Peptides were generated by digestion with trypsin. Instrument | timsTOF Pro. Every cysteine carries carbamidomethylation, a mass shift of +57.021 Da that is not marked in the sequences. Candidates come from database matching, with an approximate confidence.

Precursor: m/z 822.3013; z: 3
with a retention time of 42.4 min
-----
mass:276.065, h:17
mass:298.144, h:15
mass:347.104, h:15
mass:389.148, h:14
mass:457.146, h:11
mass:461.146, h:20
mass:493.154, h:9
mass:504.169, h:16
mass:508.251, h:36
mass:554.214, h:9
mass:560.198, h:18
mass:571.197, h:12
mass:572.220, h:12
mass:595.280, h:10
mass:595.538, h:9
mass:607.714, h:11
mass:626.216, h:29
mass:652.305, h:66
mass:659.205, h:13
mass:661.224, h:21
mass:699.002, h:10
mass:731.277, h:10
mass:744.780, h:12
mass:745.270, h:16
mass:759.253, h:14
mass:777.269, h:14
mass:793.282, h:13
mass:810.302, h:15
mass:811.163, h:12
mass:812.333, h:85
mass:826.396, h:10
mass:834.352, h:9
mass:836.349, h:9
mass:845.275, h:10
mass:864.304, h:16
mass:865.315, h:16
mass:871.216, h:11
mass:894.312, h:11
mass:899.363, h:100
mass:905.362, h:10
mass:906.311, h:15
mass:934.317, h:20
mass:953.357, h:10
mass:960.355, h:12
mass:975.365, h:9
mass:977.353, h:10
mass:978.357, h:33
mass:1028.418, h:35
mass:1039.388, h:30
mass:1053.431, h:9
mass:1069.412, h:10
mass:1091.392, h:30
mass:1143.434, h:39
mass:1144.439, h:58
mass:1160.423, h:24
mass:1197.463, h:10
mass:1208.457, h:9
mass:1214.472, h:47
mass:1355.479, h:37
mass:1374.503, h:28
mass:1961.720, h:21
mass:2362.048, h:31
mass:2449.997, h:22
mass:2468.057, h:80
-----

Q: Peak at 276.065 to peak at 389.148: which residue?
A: The separation is 113.083, consistent with leucine or isoleucine (L/I) at residue mass 113.084.

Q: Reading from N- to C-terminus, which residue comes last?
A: Arginine (R)

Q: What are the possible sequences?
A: DCLDGTDEANCADESCGSGEFR
Probability correct: 99%

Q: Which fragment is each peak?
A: 508.25 y4, 595.28 y5, 298.14 y5(2+), 652.31 y6, 812.33 y7, 899.36 y8, 1028.42 y9, 1143.43 y10, 572.22 y10(2+), 1214.47 y11, 1374.50 y12, 744.78 y13(2+), 1961.72 y18, 276.07 b2, 389.15 b3, 504.17 b4, 777.27 b7, 906.31 b8, 977.35 b9, 1091.39 b10, 759.25 b7-18, 347.10 internal CAD, 461.15 internal NCAD

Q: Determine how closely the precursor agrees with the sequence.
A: The calculated m/z comes out at 822.3023, for an error of -1.2 ppm.

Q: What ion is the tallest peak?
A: m/z 899.363 corresponds to y8, i.e. the last 8 residues (SCGSGEFR), charge 1+.

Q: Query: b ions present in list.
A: b2, b3, b4, b7, b8, b9 and b10.